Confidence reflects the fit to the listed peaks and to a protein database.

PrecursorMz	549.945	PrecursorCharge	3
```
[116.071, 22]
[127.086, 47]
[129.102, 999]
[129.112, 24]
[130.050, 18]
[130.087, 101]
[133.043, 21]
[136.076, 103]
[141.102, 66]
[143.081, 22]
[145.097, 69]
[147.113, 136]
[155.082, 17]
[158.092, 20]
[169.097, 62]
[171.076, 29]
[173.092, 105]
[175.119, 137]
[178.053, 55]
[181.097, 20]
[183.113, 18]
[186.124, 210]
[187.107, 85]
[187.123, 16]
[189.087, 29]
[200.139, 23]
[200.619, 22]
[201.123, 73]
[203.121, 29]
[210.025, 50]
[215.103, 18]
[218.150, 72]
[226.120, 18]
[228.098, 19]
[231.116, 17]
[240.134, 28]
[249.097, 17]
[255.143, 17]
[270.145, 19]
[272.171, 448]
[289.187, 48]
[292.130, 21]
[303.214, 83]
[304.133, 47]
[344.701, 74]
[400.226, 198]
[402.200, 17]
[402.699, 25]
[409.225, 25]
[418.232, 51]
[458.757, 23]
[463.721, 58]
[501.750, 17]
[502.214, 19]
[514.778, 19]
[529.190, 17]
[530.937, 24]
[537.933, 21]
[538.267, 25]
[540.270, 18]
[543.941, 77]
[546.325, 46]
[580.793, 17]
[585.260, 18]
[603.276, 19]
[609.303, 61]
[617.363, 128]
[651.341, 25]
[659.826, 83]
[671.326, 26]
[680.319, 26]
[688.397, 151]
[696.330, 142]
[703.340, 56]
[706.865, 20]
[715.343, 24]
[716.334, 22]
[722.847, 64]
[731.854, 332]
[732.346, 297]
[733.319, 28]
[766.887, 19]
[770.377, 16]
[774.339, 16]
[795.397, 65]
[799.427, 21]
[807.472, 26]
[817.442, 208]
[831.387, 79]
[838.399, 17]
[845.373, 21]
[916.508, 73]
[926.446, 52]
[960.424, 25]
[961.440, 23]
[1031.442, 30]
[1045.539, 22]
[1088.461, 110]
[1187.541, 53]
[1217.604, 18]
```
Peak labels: 147.113 y1 +K; 218.150 y2 +A; 289.187 y3 +A; 145.097 y3^2; 418.232 y4 +E; 546.325 y5 +K; 617.363 y6 +A; 688.397 y7 +A; 344.701 y7^2; 817.442 y8 +E; 409.225 y8^2; 916.508 y9 +V; 458.757 y9^2; 580.793 y11^2 +DE; 1217.604 y12 +G; 609.303 y12^2; 659.826 y13^2 +T; 703.340 y14^2 +S; 731.854 y15^2 +G; 530.937 y16^3 +K; 186.124 b2 +GK; 603.276 b7; 831.387 b9 +EV; 960.424 b10 +E; 680.319 b14^2; 129.102 y1-H2O; 130.087 y1-NH3; 200.139 y2-H2O; 201.123 y2-NH3; 799.427 y8-H2O; 722.847 y15-H2O^2; 169.097 b2-NH3; 226.120 b3-NH3; 585.260 b7-H2O; 543.941 precursor-H2O^3; 143.081 internal AA; 171.076 internal ST-H2O; 189.087 internal ST
Interpretation: GKGSTGDEVEAAKEAAK
Probability correct: 99%
Theoretical neutral mass: 1646.8111 Da | Bond coverage: 16 of 16 | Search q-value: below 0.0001 | Protein match: HP domain-containing protein (NEMVEDRAFT_v1g203827, A7RY13) | Residues: 636-652 | Protein's organism: Nematostella vectensis | Residues whose order the peaks leave open: none

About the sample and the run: The specimen is from Nematostella vectensis. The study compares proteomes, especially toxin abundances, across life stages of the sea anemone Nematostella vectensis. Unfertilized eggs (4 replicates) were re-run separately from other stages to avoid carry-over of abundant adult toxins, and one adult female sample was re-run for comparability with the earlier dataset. Proteolysis was carried out with trypsin. Run on Q Exactive, fragmented with HCD.